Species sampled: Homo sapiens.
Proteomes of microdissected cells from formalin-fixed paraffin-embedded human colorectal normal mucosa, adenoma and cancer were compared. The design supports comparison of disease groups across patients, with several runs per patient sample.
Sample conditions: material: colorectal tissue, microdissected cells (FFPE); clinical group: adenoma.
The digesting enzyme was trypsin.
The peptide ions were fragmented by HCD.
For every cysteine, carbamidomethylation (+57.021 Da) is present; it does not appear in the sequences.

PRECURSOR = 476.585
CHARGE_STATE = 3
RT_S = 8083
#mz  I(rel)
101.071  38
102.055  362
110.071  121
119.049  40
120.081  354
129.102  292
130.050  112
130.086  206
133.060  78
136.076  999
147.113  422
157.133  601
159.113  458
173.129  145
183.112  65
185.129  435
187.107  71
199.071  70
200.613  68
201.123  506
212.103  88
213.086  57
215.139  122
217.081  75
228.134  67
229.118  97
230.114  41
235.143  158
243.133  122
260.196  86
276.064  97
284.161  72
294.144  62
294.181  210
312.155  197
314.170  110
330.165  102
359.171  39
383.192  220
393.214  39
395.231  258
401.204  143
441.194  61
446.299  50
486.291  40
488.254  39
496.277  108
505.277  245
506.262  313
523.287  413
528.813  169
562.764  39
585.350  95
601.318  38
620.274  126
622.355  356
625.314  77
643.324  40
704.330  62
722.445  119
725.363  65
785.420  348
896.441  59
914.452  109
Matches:
1. ALESIEYVQTFK (0.99)
Modifications: none
Calculated mass: 1426.7344 Da
Matched intensity: 77%
Cleavages seen: 10 of 11
Organism: Homo sapiens
Measured neutral mass: 1426.733 Da
Matched peaks:
imm(Q) 101.071
imm(E) 102.055
imm(F) 120.081
y1-H2O 129.102
y1-NH3 130.086
imm(Y) 136.076
y1 147.113
a2 157.133
int SI-CO 173.129
int SI-H2O 183.112
b2 185.129
int ES-H2O 199.071
int SI 201.123
int QT-H2O 212.103
int LE-CO 215.139
int ES 217.081
int VQ 228.134
int QT 230.114
int LE 243.133
y2 294.181
int LES-H2O 312.155
b3 314.170
int LES 330.165
b4-H2O 383.192
y6^2 393.214
y3 395.231
b4 401.204
b5-H2O 496.277
y4-H2O 505.277
y4-NH3 506.262
y4 523.287
y5 622.355
b6-H2O 625.314
b6 643.324
y6 785.420
y7-H2O 896.441
y7 914.452